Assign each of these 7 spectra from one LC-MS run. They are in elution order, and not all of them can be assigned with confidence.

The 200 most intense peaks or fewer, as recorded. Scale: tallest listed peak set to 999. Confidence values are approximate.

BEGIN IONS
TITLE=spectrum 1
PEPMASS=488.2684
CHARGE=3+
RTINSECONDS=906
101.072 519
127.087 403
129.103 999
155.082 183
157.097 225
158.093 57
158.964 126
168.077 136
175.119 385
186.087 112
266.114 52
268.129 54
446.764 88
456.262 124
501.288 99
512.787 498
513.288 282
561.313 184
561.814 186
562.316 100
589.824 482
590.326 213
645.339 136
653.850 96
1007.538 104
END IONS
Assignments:
y1: 175.119
y4: 501.288
y9++: 456.262
y10++: 512.787
y11++: 561.313
y12++: 589.824
y13++: 653.850
b2: 157.097
y1-NH3: 158.093
y10-NH3: 1007.538
y13-NH3++: 645.339
b3-NH3: 268.129
a2: 129.103
int. GP-CO: 127.087
int. GP: 155.082
int. QG: 186.087
Imm-Q: 101.072
y10++ isotope: 513.288
y11++ isotope: 561.814
y11++ 2nd isotope: 562.316
y12++ isotope: 590.326
Peptide matches:
#1 GVQGPP[Oxidation]GPAGKP[Oxidation]GRR, likely

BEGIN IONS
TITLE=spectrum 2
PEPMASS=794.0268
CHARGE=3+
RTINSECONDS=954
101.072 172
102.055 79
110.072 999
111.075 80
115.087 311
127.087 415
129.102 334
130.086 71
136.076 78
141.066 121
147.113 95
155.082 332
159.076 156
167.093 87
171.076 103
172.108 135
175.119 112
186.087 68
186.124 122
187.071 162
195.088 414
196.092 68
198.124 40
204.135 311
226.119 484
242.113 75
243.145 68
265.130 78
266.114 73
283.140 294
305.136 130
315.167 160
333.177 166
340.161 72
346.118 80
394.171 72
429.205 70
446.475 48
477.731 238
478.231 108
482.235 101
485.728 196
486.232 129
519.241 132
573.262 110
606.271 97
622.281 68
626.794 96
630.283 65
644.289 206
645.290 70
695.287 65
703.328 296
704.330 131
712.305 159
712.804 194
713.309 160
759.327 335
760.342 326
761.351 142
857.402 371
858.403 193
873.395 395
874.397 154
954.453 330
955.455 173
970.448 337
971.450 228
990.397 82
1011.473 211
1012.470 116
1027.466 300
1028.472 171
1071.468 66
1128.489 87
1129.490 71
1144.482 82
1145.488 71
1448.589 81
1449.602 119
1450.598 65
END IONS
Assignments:
y1: 147.113
y2: 204.135
y3: 333.177
y3++: 167.093
y5: 519.241
y6: 606.271
y7: 703.328
y8: 760.342
y9: 873.395
y10: 970.448
y10++: 485.728
y11: 1027.466
y13++: 626.794
b2: 187.071
b6: 573.262
b7: 630.283
b8: 759.327
b12: 1071.468
b13: 1128.489
y1-H2O: 129.102
y1-NH3: 130.086
y2-H2O: 186.124
y3-H2O: 315.167
a2: 159.076
int. AGP: 226.119
int. PGS: 242.113
int. GPQ: 283.140
int. GPQG: 340.161
Imm-Q: 101.072
Imm-E: 102.055
y10++ isotope: 486.232
y7 isotope: 704.330
y8 isotope: 761.351
y9 isotope: 874.397
y10 isotope: 971.450
y11 isotope: 1028.472
b13 isotope: 1129.490
Peptide matches:
#1 GESGNKGEPGSAGPQGPP[Oxidation]GPSGEEGK, possible
#2 GESGNKGEPGSAGP[Oxidation]QGPPGPSGEEGK, unlikely
#3 GESGNKGEPGSAGPQGP[Oxidation]PGPSGEEGK, unlikely

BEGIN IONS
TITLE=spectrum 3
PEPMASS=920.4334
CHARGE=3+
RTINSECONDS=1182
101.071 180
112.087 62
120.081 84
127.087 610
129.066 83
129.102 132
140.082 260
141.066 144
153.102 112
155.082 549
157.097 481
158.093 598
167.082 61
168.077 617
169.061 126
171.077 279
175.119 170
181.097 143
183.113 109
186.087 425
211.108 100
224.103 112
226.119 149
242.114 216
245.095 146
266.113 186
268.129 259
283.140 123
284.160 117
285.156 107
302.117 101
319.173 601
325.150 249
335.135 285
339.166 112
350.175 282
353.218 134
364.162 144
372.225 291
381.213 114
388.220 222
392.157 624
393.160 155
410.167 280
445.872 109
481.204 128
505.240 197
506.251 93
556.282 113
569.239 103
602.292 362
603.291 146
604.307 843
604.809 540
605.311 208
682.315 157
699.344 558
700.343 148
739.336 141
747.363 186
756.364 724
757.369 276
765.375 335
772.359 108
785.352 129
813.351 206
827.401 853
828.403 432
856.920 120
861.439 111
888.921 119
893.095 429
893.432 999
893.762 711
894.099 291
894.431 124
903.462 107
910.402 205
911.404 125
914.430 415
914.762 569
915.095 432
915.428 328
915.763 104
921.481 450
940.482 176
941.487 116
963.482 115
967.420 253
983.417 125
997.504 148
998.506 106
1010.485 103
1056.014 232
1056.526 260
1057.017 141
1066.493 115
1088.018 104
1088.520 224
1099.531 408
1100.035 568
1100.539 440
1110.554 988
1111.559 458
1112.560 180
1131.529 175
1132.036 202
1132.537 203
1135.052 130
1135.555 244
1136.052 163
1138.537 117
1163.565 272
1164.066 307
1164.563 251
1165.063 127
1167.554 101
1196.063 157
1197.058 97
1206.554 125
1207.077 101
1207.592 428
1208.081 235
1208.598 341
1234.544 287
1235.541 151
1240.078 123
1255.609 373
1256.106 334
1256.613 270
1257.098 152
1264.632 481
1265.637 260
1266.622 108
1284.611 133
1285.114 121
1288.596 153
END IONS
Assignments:
y1: 175.119
y3: 319.173
y5: 505.240
y6: 602.292
y7: 699.344
y7++: 350.175
y8: 756.364
y9: 827.401
y10: 940.482
y11: 997.504
y12: 1110.554
y13++: 604.307
y14: 1264.632
y23++: 1088.018
y24++: 1131.529
b2: 186.087
b3: 283.140
b20++: 910.402
y7-NH3: 682.315
y8-NH3: 739.336
y23-CH4SO++: 1056.014
y24-CH4SO++: 1099.531
b2-H2O: 168.077
b2-NH3: 169.061
b3-NH3: 266.113
b5-NH3: 410.167
b6-NH3: 481.204
b11-NH3: 967.420
b14-NH3: 1234.544
a1: 101.071
a2: 158.093
parent-H2O+++: 914.430
int. GP-CO: 127.087
int. GA: 129.066
int. GP: 155.082
int. P[Oxidation]G: 171.077
int. PP[Oxidation]-CO: 183.113
int. PP[Oxidation]: 211.108
int. GPS-H2O: 224.103
int. AGP: 226.119
int. GPS: 242.114
int. PM[Oxidation]: 245.095
int. GPP[Oxidation]: 268.129
int. P[Oxidation]GL: 284.160
int. GPM[Oxidation]: 302.117
int. GPP[Oxidation]G: 325.150
int. PP[Oxidation]GL: 381.213
int. PP[Oxidation]GPM[Oxidation]G: 569.239
Imm-R-NH3: 112.087
y6 isotope: 603.291
y13++ isotope: 604.809
y13++ 2nd isotope: 605.311
y7 isotope: 700.343
y8 isotope: 757.369
y9 isotope: 828.403
parent-H2O+++ isotope: 914.762
parent-H2O+++ 2nd isotope: 915.095
parent-H2O+++ 3rd isotope: 915.428
y10 isotope: 941.487
y11 isotope: 998.506
y23++ isotope: 1088.520
y24-CH4SO++ isotope: 1100.035
y24-CH4SO++ 2nd isotope: 1100.539
y12 isotope: 1111.559
y12 2nd isotope: 1112.560
y24++ isotope: 1132.036
y24++ 2nd isotope: 1132.537
b14-NH3 isotope: 1235.541
y14 isotope: 1265.637
Peptide matches:
#1 QGPSGASGERGPP[Oxidation]GPM[Oxidation]GPP[Oxidation]GLAGPPGESGR, unlikely
#2 QGPSGASGERGPP[Oxidation]GP[Oxidation]MGPP[Oxidation]GLAGPPGESGR, unlikely
#3 QGPSGASGERGP[Oxidation]P[Oxidation]GPMGPP[Oxidation]GLAGPPGESGR, unlikely

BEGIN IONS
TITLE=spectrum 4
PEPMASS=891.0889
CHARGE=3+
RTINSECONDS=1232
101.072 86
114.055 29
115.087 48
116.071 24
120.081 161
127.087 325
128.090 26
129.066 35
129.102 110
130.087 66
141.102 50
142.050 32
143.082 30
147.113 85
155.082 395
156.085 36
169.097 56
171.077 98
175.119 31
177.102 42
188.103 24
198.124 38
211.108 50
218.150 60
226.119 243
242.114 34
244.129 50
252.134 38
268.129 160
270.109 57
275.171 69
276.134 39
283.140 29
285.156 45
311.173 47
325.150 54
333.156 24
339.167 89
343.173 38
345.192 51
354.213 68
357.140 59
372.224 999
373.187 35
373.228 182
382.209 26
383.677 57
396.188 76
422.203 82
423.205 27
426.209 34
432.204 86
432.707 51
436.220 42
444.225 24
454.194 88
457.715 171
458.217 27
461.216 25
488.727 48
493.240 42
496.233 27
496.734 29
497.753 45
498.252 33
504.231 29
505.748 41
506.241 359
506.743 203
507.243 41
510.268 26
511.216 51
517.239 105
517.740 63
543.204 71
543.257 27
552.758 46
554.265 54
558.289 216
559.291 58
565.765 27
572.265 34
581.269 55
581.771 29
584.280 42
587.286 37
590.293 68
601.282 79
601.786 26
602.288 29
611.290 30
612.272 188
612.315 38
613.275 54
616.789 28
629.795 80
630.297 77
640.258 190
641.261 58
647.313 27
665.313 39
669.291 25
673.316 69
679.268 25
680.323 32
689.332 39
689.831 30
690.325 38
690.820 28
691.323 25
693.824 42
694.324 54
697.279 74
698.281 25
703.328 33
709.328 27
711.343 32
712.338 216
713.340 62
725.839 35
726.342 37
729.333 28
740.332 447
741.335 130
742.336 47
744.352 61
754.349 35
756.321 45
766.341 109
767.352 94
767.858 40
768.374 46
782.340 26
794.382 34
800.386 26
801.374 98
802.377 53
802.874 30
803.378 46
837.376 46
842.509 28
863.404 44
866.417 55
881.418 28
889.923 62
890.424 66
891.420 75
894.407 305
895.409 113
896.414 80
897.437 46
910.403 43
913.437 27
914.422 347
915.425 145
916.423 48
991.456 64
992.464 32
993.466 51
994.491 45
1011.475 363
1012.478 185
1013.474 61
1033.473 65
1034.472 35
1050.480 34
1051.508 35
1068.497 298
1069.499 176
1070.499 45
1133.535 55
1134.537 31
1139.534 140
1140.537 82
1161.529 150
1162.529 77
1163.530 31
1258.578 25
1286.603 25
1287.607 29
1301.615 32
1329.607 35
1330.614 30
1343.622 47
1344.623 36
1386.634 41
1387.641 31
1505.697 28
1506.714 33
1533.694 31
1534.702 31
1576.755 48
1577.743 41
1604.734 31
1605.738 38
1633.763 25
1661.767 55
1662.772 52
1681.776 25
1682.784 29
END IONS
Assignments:
y1: 147.113
y2: 218.150
y3: 275.171
y4: 372.224
y9: 800.386
y10: 897.437
y11++: 505.748
b2: 129.066
b3: 226.119
b4: 283.140
b6: 554.265
b7: 611.290
b8: 740.332
b10: 894.407
b11: 991.456
b11++: 496.233
b12++: 552.758
b13: 1161.529
b13++: 581.269
b14: 1258.578
b14++: 629.795
b15: 1329.607
b15++: 665.313
b16: 1386.634
b16++: 693.824
b18: 1604.734
b19: 1661.767
y1-H2O: 129.102
y1-NH3: 130.087
y4-H2O: 354.213
y8-NH3: 726.342
y11-NH3: 993.466
y12-NH3: 1050.480
b13-H2O++: 572.265
a2: 101.072
a3: 198.124
a8: 712.338
a10: 866.417
a13: 1133.535
a18: 1576.755
a19: 1633.763
int. AGP[Oxidation]: 242.114
int. PGP: 252.134
int. GPP[Oxidation]: 268.129
int. PGD: 270.109
int. AGF: 276.134
int. GPP[Oxidation]G: 325.150
int. GFAG: 333.156
int. P[Oxidation]GPA: 339.167
int. RGE: 343.173
int. PAGF: 373.187
int. P[Oxidation]GPAG: 396.188
int. PGPP[Oxidation]G: 422.203
int. PGDR: 426.209
int. PP[Oxidation]GPA: 436.220
int. PAGFA: 444.225
int. P[Oxidation]PGAD: 454.194
int. PP[Oxidation]GPAG: 493.240
int. P[Oxidation]PGADG: 511.216
int. P[Oxidation]GPAGF: 543.257
int. PGDRGE: 612.272
Imm-F: 120.081
y4 isotope: 373.228
int. PGPP[Oxidation]G isotope: 423.205
b11++ isotope: 496.734
b13++ isotope: 581.771
int. PGDRGE isotope: 613.275
b14++ isotope: 630.297
b16++ isotope: 694.324
a8 isotope: 713.340
b8 isotope: 741.335
b8 2nd isotope: 742.336
b10 isotope: 895.409
b10 2nd isotope: 896.414
b11 isotope: 992.464
a13 isotope: 1134.537
b13 isotope: 1162.529
b13 2nd isotope: 1163.530
b15 isotope: 1330.614
b16 isotope: 1387.641
b18 isotope: 1605.738
b19 isotope: 1662.772
Peptide matches:
#1 GAPGDRGEPGPP[Oxidation]GPAGFAGP[Oxidation]PGADGQPGAK, possible
#2 GAPGDRGEPGPP[Oxidation]GPAGFAGPP[Oxidation]GADGQPGAK, unlikely

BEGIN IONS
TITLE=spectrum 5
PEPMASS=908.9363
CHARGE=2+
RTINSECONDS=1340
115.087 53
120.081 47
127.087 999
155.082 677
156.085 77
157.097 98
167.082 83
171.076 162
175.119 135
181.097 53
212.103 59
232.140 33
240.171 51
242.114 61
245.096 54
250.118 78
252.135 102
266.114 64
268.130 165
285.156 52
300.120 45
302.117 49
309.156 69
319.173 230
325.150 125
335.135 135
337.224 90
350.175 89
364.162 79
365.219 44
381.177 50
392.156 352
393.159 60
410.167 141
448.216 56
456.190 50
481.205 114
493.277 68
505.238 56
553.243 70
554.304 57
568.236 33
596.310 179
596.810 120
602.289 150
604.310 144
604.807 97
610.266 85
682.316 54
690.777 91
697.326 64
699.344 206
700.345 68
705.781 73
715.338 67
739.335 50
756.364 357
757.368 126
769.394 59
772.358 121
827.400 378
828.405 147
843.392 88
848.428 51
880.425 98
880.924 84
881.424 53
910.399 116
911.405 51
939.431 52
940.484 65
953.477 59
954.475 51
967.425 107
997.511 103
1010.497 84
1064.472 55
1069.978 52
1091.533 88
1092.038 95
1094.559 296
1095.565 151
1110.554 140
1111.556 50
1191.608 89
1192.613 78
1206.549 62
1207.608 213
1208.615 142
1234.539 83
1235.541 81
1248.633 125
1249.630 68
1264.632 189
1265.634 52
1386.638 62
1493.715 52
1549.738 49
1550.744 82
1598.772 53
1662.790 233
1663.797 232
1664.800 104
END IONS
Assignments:
y1: 175.119
y2: 232.140
y3: 319.173
y4: 448.216
y5: 505.238
y6: 602.289
y7: 699.344
y8: 756.364
y9: 827.400
y10: 940.484
y11: 997.511
y12: 1110.554
y13: 1207.608
y13++: 604.310
y14: 1264.632
y17: 1549.738
y18: 1662.790
y19++: 880.425
b2: 155.082
b3: 268.130
b4: 325.150
b6: 553.243
b7: 610.266
y7-NH3: 682.316
y8-NH3: 739.335
b3-H2O: 250.118
a2: 127.087
int. P[Oxidation]G: 171.076
int. GPP: 252.135
int. GPPG: 309.156
int. PPGE: 381.177
int. P[Oxidation]GPMG: 456.190
b2 isotope: 156.085
y13++ isotope: 604.807
y7 isotope: 700.345
y8 isotope: 757.368
y9 isotope: 828.405
y19++ isotope: 880.924
y19++ 2nd isotope: 881.424
y12 isotope: 1111.556
y13 isotope: 1208.615
y14 isotope: 1265.634
y17 isotope: 1550.744
y18 isotope: 1663.797
y18 2nd isotope: 1664.800
Peptide matches:
#1 GPP[Oxidation]GPMGPP[Oxidation]GLAGPPGESGR, likely

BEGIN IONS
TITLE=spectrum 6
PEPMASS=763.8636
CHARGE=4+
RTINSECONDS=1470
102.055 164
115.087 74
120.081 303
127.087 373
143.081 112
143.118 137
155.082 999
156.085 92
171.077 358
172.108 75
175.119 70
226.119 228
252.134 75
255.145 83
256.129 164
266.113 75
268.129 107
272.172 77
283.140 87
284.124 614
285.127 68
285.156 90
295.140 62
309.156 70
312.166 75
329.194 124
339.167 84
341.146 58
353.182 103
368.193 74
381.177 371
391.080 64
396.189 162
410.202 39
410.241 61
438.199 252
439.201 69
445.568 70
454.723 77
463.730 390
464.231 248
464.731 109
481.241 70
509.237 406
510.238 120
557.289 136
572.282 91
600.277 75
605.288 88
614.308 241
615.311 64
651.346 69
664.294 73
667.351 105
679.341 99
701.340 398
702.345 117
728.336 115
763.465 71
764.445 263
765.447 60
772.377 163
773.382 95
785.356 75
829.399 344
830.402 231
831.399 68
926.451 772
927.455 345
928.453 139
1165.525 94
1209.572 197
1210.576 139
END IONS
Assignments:
y1: 175.119
y2: 272.172
y3: 329.194
y5: 557.289
y6: 614.308
y7: 701.340
y8: 772.377
y9: 829.399
y10: 926.451
y10++: 463.730
y13: 1209.572
y13++: 605.288
b8: 679.341
y2-NH3: 255.145
y3-NH3: 312.166
y10-H2O++: 454.723
a2: 143.118
a8: 651.346
int. PGA: 226.119
int. GPP: 252.134
int. PGE-H2O: 266.113
int. P[Oxidation]GP: 268.129
int. GPQ: 283.140
int. PGE: 284.124
int. GPPG: 309.156
int. PP[Oxidation]GA: 339.167
int. GEPG: 341.146
int. P[Oxidation]GPP[Oxidation]: 381.177
int. P[Oxidation]GPQ: 396.189
int. P[Oxidation]GPP[Oxidation]G: 438.199
int. P[Oxidation]GPP[Oxidation]GA: 509.237
int. P[Oxidation]GPQGF: 600.277
Imm-E: 102.055
Imm-F: 120.081
int. PGE isotope: 285.127
int. P[Oxidation]GPP[Oxidation]G isotope: 439.201
y10++ isotope: 464.231
y10++ 2nd isotope: 464.731
int. P[Oxidation]GPP[Oxidation]GA isotope: 510.238
y6 isotope: 615.311
y7 isotope: 702.345
y8 isotope: 773.382
y9 isotope: 830.402
y9 2nd isotope: 831.399
y10 isotope: 927.455
y10 2nd isotope: 928.453
y13 isotope: 1210.576
Peptide matches:
#1 GLP[Oxidation]GPP[Oxidation]GAP[Oxidation]GPQGFQGPPGEPGEPGASGPMGPR, unlikely

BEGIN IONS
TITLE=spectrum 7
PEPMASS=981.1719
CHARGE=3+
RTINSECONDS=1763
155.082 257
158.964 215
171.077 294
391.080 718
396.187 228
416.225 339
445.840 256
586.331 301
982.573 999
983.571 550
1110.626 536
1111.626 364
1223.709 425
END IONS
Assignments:
y4: 416.225
y6: 586.331
y12: 1110.626
y13: 1223.709
b2: 155.082
int. P[Oxidation]G: 171.077
int. P[Oxidation]GPQ: 396.187
y12 isotope: 1111.626
Peptide matches:
#1 GPSGEAGTAGPP[Oxidation]GTP[Oxidation]GPQGLLGAP[Oxidation]GILGLPGSR, unlikely

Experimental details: Sample species: Homo sapiens. Conditions of this sample: material: anterior tibialis tendon; extract: interfascicular matrix (laser capture). Cleavage enzyme: trypsin. Note that the instrument was Q Exactive.